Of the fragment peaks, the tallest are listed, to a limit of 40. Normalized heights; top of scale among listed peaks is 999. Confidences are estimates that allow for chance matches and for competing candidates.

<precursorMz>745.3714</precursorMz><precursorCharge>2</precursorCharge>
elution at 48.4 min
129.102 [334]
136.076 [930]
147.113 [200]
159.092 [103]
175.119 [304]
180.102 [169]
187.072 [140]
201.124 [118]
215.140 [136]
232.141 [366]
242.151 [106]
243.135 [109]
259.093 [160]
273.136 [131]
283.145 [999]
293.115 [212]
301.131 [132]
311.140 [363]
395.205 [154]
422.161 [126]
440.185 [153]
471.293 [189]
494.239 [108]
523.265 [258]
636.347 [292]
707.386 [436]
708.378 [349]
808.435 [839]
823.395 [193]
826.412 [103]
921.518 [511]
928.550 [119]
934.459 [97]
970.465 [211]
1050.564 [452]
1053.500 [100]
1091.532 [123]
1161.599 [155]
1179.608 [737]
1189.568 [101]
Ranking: no reliable match
Neutral mass: 1488.728 Da

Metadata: Experimental condition: organism: Pseudodiploria clivosa; material: coral nubbin (tissue with skeleton). Enzyme used for proteolysis: trypsin. The mass spectrometer was Orbitrap Fusion Lumos.